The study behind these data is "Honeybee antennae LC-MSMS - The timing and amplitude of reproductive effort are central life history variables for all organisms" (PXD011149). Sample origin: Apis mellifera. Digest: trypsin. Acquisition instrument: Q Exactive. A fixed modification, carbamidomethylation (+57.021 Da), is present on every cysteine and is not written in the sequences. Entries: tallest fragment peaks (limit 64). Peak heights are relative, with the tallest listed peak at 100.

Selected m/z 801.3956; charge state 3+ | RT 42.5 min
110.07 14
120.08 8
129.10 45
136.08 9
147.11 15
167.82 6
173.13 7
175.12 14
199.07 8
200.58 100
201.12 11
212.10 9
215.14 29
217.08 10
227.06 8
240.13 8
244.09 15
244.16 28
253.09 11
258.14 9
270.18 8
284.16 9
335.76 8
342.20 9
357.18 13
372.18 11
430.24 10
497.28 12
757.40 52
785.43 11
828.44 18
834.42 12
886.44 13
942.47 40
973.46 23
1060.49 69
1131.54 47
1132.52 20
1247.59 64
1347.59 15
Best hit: KENLETLGGISEASSEGTTHSVR (probable)
Modified residues: none
Formula: C98H164N30O40
Mass error: -3.0 ppm
Backbone bonds with an ion: 10 of 22
From protein: Plastin-2 isoform X1 (408694, A0A7M7IE36)
Protein positions: 102-124
Taxon: Apis mellifera
Precursor neutral mass: 2401.165 Da
Residues whose order the peaks leave open: K1-E2, N3-L7, S11-E12, G17-V22
Annotated peaks:
175.12 → y(1)+
757.40 → y(7)+
886.44 → y(8)+
973.46 → y(9)+
1060.49 → y(10)+
1131.54 → y(11)+
1347.59 → y(13)+
258.14 → b(2)+
828.44 → b(7)+
942.47 → b(9)+
240.13 → b(2)-H2O+
110.07 → imm. H